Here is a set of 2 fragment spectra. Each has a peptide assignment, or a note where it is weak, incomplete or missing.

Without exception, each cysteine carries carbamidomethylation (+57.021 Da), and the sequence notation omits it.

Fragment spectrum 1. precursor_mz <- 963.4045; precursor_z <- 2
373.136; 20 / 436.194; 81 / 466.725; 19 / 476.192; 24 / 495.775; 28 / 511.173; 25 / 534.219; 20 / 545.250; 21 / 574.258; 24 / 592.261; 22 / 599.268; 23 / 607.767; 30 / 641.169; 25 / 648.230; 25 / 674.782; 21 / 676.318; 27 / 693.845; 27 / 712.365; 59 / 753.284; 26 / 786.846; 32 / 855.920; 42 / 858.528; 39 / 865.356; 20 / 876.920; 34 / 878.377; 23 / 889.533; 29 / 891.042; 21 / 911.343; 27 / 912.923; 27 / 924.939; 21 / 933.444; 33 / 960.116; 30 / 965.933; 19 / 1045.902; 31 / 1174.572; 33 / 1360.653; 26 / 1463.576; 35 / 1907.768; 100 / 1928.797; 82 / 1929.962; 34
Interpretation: MNSLQTDDTGTYYCTR, toss-up, 60%; something unlisted, toss-up, 40%
Ion assignments:
| m/z | ion |
|---|---|
| 436.194 | y3 |
| 574.258 | b5 |
| 599.268 | y4 |
| 1463.576 | y12-NH3 |

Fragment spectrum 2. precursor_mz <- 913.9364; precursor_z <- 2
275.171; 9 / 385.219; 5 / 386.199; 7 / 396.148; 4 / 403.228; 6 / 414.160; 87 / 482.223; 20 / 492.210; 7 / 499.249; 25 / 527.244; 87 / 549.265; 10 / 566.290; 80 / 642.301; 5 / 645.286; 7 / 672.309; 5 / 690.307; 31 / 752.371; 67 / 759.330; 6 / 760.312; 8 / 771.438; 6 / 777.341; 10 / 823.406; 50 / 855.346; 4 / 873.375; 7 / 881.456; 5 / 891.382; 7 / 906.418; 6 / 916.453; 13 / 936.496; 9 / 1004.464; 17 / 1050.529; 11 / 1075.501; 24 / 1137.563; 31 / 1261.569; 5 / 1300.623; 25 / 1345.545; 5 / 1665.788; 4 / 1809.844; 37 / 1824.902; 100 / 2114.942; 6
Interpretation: ASQNVYNNIAWYQQK, very likely, 90%
Ion assignments:
| m/z | ion |
|---|---|
| 275.171 | y2 |
| 385.219 | y3-H2O |
| 386.199 | y3-NH3 |
| 403.228 | y3 |
| 549.265 | y4-NH3 |
| 566.290 | y4 |
| 645.286 | b6-H2O |
| 752.371 | y5 |
| 759.330 | b7-H2O |
| 760.312 | b7-NH3 |
| 777.341 | b7 |
| 823.406 | y6 |
| 873.375 | b8-H2O |
| 891.382 | b8 |
| 936.496 | y7 |
| 1004.464 | b9 |
| 1050.529 | y8 |
| 1075.501 | b10 |
| 1261.569 | b11 |

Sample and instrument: Organism of origin: Rattus norvegicus. The study asks whether microtubule acetylation in mesenteric artery smooth muscle is altered in spontaneously hypertensive rats compared with normotensive rats. Mesenteric arteries were immunoprecipitated with anti-acetylated tubulin antibodies and analysed by mass spectrometry. Functional tests used the HDAC-6 inhibitor tubacin. Protease: trypsin. Spectra were acquired on timsTOF Pro. Multiply charged fragments may be listed at their singly charged m/z, since the data were charge-deconvoluted.